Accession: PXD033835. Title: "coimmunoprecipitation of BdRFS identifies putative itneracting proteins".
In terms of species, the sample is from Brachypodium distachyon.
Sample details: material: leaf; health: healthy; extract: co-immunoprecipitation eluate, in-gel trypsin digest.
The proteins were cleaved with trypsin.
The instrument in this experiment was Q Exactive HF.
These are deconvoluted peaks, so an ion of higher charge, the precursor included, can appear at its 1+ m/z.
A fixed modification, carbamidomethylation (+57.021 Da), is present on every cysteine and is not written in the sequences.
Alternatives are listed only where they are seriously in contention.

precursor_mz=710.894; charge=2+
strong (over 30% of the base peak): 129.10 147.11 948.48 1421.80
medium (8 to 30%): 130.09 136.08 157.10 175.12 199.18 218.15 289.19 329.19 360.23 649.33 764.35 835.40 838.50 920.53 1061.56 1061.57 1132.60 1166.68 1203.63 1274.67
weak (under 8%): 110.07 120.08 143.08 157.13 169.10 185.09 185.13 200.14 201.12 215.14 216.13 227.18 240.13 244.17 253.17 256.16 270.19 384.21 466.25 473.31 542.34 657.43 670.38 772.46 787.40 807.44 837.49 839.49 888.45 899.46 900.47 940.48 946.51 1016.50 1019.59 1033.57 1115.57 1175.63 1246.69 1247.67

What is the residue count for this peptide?
Residue count: 13.

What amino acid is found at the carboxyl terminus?
That is lysine (K).

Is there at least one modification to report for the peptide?
No, nothing to report.

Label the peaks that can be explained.
147.11 is y1; 218.15 is y2; 289.19 is y3; 360.23 is y4; 473.31 is y5; 657.43 is y7; 772.46 is y8; 270.19 is b2; 649.33 is b5; 764.35 is b6; 835.40 is b7; 948.48 is b8; 1061.56 is b9; 1132.60 is b10; 1203.63 is b11; 1274.67 is b12; 129.10 is y1-H2O; 130.09 is y1-NH3; 200.14 is y2-H2O; 201.12 is y2-NH3; 253.17 is b2-NH3; 1115.57 is b10-NH3; 1033.57 is a9; 1246.69 is a12; 143.08 is AA internal; 157.13 is AL-CO internal; 185.13 is AL internal; 199.18 is LI-CO internal; 227.18 is LI internal; 136.08 is immonium Y

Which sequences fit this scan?
  LRYTDDALIAAAK, probability 99%

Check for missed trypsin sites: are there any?
Yes: after R2 (1 in all).

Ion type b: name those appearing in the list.
b2, b5, b6, b7, b8, b9, b10, b11 and b12.